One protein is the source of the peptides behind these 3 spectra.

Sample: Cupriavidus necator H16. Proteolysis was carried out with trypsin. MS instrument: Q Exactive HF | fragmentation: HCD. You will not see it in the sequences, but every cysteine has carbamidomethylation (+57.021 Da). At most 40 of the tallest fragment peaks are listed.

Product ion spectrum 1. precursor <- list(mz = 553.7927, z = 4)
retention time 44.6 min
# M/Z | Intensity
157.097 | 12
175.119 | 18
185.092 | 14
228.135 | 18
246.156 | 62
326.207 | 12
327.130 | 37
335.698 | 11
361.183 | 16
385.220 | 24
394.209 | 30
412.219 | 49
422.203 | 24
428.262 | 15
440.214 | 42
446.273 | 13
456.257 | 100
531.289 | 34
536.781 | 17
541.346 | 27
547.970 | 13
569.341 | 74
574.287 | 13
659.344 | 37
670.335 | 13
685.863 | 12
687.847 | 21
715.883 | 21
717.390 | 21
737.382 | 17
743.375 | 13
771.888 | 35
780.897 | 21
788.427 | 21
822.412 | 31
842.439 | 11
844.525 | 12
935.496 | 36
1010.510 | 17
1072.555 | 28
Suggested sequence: RVEAITGDNALHYLQGLDAR 0.99
What each peak is: b4 456.257, b5 569.341, y2 246.156, y6 659.344, y8 935.496, y14(2+) 771.888, y5 531.289, y15(2+) 822.412, y9 1072.555, a5 541.346, b3 385.220, y1 175.119, y9(2+) 536.781, y3 361.183, a4 428.262, y13(2+) 743.375, y12(2+) 685.863, b6(2+) 335.698, b8 842.439

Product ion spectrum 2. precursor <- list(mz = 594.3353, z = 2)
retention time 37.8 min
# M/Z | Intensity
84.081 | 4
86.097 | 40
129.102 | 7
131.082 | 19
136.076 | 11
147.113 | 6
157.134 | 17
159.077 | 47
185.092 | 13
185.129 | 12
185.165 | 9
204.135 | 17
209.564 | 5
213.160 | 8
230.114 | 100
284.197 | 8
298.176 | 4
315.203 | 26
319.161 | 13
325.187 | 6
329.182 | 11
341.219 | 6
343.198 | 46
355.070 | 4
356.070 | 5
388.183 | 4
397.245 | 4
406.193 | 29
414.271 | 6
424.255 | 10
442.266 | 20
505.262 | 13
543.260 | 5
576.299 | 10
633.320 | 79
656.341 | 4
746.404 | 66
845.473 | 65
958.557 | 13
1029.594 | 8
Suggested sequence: SAAIVLGAVSDGK 0.99
What each peak is: b3 230.114, y7 633.320, y8 746.404, y9 845.473, b2 159.077, b4 343.198, imm(L/I) 86.097, y4 406.193, a4 315.203, b5 442.266, a2 131.082, y2 204.135, int. AI-CO 157.134, y10 958.557, y3 319.161, y5 505.262, int. AI 185.129, b5-H2O 424.255, y6 576.299, int. IV-CO 185.165, int. AIV 284.197, int. IV 213.160, y11 1029.594, y1-H2O 129.102, a5 414.271, int. VLGA 341.219, y1 147.113, b4-H2O 325.187, imm(K-NH3) 84.081, y4-H2O 388.183

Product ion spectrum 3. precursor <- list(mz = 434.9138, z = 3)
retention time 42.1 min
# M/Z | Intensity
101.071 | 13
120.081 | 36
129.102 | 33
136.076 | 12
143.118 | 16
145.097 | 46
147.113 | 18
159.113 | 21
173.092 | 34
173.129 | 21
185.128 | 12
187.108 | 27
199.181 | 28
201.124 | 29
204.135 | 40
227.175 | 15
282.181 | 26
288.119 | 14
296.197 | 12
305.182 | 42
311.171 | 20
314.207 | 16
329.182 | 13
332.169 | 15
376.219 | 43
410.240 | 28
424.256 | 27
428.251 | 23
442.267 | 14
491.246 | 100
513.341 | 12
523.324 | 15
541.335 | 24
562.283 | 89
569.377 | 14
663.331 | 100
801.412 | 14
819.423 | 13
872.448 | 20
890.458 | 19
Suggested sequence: VSLIAGVTADATGK 0.99
What each peak is: y7 663.331, y5 491.246, y6 562.283, int. TA-CO 145.097, y4 376.219, y3 305.182, y2 204.135, int. TA 173.092, y1-H2O 129.102, int. SL 201.124, int. LI-CO 199.181, b2 187.108, b3-H2O 282.181, b6 541.335, int. SL-CO 173.129, a2 159.113, y10-H2O 872.448, y10 890.458, y1 147.113, int. SLI 314.207, int. LI 227.175, y7(2+) 332.169, b6-H2O 523.324, int. TAD 288.119, y9-H2O 801.412, y9 819.423, int. AGVT 329.182, a6 513.341, int. IA 185.128, int. SLI-H2O 296.197

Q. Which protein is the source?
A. Alanine--tRNA ligase (alaS, Q0K823).

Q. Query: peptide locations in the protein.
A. RVEAITGDNALHYLQGLDAR (693-712), SAAIVLGAVSDGK (798-810), VSLIAGVTADATGK (811-824).

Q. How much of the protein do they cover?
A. They cover 5% of the protein, 47 of its 874 residues.